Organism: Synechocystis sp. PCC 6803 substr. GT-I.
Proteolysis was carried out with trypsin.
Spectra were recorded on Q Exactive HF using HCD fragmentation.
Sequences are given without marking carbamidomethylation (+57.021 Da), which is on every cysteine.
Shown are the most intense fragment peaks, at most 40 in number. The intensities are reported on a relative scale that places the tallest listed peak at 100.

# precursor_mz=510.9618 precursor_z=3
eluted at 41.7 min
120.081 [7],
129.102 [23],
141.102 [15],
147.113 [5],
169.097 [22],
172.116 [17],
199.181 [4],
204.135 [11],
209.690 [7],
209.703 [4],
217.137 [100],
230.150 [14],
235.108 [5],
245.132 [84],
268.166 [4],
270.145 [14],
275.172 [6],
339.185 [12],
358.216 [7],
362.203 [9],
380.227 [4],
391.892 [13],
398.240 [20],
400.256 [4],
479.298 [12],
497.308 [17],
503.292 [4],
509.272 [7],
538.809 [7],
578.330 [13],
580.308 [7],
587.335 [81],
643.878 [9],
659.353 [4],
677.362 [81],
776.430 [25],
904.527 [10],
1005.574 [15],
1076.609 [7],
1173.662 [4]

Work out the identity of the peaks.
120.08 -> F immonium, 129.10 -> y1-H2O, 141.10 -> int. PA-CO, 147.11 -> y1, 169.10 -> int. PA, 204.14 -> y2, 217.14 -> a2, 230.15 -> int. TK, 235.11 -> int. FS, 245.13 -> b2, 268.17 -> int. VPA, 270.15 -> int. PAT, 275.17 -> y3, 339.19 -> y7²⁺, 358.22 -> b3, 362.20 -> y4, 391.89 -> y12³⁺, 398.24 -> int. PATK, 400.26 -> int. ATKV, 497.31 -> int. PATKV, 503.29 -> y10²⁺, 509.27 -> y5, 538.81 -> y11²⁺, 578.33 -> y12-H2O²⁺, 580.31 -> y6, 587.34 -> y12²⁺, 643.88 -> y13²⁺, 659.35 -> y7-H2O, 677.36 -> y7, 776.43 -> y8, 904.53 -> y9, 1005.57 -> y10, 1076.61 -> y11, 1173.66 -> y12

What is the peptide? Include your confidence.
  MLIPATKVPAFSAGK [99%]